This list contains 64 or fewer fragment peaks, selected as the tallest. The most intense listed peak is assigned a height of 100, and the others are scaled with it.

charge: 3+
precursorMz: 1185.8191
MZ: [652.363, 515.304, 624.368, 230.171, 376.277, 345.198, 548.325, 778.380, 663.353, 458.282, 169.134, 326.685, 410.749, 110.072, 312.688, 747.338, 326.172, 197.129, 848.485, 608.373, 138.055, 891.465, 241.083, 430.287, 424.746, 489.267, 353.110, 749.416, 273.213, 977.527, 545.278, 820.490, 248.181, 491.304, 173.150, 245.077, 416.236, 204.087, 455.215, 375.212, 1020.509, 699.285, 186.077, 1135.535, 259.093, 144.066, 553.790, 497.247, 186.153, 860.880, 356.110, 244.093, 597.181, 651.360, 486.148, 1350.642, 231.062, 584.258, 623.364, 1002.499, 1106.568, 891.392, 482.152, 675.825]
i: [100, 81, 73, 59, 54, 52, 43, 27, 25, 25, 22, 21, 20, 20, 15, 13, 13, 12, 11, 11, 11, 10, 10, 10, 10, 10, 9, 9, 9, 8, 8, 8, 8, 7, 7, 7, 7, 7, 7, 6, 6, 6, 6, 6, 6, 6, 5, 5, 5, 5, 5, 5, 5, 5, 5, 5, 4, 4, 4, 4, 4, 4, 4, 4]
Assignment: (+229.16)-DLGHPVEEEDES(+79.97)GDQEDDDDEIDDGDK(+229.16) (firm, 99%)
Modifications: a TMT 6/10/11-plex tag on the N-terminus, phosphorylation on S12 and a TMT 6/10/11-plex tag on K27
Formula: C134[13C]8H214N33[15N]2O69P
From protein: General vesicular transport factor p115 (Uso1, Q9Z1Z0)
Species: Mus musculus
Order not fixed by the main ion series: E9-D10, E11-D19
Peak labels:
652.363: b4
515.304: b3
624.368: a4
230.171: cleaved tag
376.277: y1
345.198: b1
548.325: y3
778.380: y5
663.353: y4
458.282: b2
169.134: int(PV-CO)
326.685: b4 2+
110.072: Imm-H
326.172: int(PVE)
197.129: int(PV)
848.485: b6
891.465: y6
241.083: int(EE-H2O)
430.287: a2
424.746: b6 2+
489.267: b7 2+
749.416: b5
977.527: b7
820.490: a6
491.304: y2
245.077: int(ED)
455.215: int(PVEE)
375.212: b5 2+
1020.509: y7
699.285: int(PVEEED)
1135.535: y8
259.093: int(EE)
553.790: b8 2+
860.880: b14-H3PO4 2+
244.093: int(DQ)
1350.642: b10
231.062: int(DD)
584.258: int(PVEEE)
1002.499: y7-H2O
1106.568: b8
675.825: b10 2+

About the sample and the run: The sample analysed here came from Mus musculus. Experimental condition: strain: C57BL/6J; material: pancreatic islets.